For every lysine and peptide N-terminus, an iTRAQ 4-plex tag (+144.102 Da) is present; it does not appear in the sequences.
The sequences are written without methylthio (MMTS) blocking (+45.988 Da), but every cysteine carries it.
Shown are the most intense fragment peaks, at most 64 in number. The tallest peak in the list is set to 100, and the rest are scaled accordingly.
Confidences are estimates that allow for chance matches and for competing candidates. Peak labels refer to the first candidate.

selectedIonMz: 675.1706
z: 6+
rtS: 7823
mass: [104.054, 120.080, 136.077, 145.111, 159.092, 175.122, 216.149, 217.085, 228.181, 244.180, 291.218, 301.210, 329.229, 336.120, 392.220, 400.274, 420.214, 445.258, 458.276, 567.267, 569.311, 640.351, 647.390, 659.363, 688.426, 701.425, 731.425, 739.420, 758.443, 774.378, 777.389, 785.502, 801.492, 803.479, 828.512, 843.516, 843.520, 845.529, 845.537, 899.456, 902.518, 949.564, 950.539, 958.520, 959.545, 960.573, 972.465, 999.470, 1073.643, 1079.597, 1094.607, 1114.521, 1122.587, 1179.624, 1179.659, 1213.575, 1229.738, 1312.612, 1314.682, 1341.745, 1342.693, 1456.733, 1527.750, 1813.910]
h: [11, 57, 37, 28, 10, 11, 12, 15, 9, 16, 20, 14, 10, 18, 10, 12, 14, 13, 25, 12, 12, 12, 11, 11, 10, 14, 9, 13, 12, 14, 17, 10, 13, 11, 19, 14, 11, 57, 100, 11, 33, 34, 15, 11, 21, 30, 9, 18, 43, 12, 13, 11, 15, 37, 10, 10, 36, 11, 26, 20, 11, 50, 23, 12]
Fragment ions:
175.12: y1
845.53: y6
960.57: y7
1073.64: y8
1229.74: y10
244.18: b1
458.28: b3
902.52: b6
959.55: b7
1122.59: b8
1179.62: b9
1342.69: b10
1456.73: b11
1527.75: b12
972.47: b16²⁺
828.51: y6-NH3
1094.61: a8
336.12: internal-DGY
104.05: immonium M
120.08: immonium F
136.08: immonium Y
145.11: tag ion
Best candidate: VVDGKDGYGYNAATDEYGDMFEMGVIDPTKVTR - 90%
Molecular formula: C169[13C]9H273N42[15N]3O58S2
Calculated mass: 4044.9451 Da
Precursor mass error: +8.6 ppm
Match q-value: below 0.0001
Protein's organism: Acidithiobacillus ferrooxidans
Precursor neutral mass: 4044.980 Da
Residues the ladder does not order: V2-D3, G4-D6, A13-E16, Y17-M23, G24-V25, P28-T32

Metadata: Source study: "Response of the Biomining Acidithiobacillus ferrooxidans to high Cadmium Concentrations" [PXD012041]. The biological material was derived from Acidithiobacillus ferrooxidans ATCC 53993. The sample: strain: ATCC 53993; material: cells; itraq mix: control (114), adapted to 100 mM CdSO4 (115), 60 min shock in 75 mM CdSO4 (116). Protease: trypsin. Instrument of acquisition: TripleTOF 5600.